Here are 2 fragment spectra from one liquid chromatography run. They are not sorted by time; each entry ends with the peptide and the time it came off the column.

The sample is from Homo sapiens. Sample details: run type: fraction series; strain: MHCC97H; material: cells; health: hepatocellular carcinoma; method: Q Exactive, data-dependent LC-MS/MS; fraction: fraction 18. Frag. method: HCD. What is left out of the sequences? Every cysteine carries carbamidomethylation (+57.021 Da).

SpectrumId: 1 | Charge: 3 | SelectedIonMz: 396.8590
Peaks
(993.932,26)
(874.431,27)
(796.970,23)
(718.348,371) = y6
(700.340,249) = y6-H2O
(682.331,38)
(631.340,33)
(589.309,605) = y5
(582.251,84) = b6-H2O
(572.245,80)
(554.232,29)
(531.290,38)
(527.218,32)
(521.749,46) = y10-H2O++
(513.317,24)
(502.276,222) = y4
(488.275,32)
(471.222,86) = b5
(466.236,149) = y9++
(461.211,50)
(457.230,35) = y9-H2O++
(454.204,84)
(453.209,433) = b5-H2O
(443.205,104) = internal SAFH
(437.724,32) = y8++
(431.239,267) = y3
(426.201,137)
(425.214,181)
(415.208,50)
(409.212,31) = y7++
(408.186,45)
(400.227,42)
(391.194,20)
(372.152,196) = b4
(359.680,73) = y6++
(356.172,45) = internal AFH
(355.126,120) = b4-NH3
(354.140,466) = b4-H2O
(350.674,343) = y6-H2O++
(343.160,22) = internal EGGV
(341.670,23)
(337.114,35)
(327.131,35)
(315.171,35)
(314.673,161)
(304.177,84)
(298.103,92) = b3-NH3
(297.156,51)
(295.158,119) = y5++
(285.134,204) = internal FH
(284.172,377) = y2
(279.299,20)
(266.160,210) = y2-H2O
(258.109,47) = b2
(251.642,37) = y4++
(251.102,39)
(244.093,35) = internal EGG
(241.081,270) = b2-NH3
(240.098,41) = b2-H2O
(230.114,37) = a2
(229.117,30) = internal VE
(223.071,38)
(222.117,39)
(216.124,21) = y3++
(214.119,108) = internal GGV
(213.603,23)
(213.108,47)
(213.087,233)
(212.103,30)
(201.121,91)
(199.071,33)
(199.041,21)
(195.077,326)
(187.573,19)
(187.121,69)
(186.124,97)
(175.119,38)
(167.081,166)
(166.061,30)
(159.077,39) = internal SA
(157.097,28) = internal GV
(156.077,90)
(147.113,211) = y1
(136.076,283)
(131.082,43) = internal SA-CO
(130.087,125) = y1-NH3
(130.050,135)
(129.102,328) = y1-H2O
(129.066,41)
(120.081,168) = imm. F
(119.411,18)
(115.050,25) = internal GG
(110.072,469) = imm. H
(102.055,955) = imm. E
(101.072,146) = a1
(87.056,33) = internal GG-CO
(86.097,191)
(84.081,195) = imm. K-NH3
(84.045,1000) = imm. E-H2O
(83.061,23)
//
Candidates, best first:
1) QEGGVESAFHK: 0.99
Recorded at 15.6 min

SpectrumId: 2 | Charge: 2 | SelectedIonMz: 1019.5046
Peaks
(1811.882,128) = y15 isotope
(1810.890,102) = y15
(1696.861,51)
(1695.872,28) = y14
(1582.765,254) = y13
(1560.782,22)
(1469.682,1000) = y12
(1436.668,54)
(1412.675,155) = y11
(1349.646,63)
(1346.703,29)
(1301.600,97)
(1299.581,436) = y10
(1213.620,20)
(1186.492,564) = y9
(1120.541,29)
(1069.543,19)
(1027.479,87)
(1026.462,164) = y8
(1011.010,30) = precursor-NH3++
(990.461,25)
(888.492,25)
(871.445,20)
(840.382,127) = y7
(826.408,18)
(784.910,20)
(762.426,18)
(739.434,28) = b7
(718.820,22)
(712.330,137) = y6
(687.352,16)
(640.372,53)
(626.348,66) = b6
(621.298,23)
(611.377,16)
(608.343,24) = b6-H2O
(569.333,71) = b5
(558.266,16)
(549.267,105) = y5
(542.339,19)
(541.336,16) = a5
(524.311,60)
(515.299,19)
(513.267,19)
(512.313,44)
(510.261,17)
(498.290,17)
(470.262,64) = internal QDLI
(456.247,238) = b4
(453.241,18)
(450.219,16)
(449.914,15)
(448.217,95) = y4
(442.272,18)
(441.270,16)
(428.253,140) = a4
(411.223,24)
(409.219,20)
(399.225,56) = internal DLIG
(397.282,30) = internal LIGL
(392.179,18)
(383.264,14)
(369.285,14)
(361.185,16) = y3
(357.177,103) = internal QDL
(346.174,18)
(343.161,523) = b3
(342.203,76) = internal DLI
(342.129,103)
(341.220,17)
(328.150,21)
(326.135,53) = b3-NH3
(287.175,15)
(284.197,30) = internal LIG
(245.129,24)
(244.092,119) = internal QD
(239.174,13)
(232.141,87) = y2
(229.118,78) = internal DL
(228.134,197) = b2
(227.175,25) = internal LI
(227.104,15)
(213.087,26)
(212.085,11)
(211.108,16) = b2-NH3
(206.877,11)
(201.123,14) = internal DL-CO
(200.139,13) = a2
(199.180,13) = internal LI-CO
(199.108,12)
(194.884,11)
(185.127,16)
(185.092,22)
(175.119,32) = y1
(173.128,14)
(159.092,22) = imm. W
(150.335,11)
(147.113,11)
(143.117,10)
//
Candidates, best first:
1) VQDLIGLICWQYTSEGR: 0.99
Recorded at 48.9 min